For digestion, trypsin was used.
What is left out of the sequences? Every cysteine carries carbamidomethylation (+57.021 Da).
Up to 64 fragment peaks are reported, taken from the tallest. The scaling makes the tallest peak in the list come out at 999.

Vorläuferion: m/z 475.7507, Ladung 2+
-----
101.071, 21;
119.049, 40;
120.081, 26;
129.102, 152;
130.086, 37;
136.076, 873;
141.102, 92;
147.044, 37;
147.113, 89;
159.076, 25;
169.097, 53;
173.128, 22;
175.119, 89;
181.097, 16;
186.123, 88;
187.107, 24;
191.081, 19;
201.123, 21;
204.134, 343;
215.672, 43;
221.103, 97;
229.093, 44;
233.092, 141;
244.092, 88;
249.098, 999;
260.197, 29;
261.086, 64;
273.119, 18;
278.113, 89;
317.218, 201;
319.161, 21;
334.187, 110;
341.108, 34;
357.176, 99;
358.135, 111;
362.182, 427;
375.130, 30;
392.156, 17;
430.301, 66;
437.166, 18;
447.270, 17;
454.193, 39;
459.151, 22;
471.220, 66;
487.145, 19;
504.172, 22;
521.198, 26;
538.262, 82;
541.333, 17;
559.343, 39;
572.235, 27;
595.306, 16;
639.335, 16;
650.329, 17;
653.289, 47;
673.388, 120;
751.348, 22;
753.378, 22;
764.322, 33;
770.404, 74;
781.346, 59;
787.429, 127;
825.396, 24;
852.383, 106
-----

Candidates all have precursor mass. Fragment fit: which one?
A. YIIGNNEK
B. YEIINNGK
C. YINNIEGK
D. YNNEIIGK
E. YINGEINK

The peptide is YNNEIIGK (D). b and y ion matches: 2 for A, 3 for B, 3 for C, 10 for D and 2 for E.

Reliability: 99%
Fragment annotation:
m/z 147.113: y1 +K
m/z 204.134: y2 +G
m/z 317.218: y3 +I
m/z 430.301: y4 +I
m/z 559.343: y5 +E
m/z 673.388: y6 +N
m/z 787.429: y7 +N
m/z 278.113: b2 +YN
m/z 392.156: b3 +N
m/z 521.198: b4 +E
m/z 129.102: y1-H2O
m/z 130.086: y1-NH3
m/z 186.123: y2-H2O
m/z 187.107: y2-NH3
m/z 541.333: y5-H2O
m/z 770.404: y7-NH3
m/z 261.086: b2-NH3
m/z 375.130: b3-NH3
m/z 504.172: b4-NH3
m/z 357.176: internal NEI
m/z 358.135: internal NNE
m/z 471.220: internal NNEI
m/z 136.076: immonium Y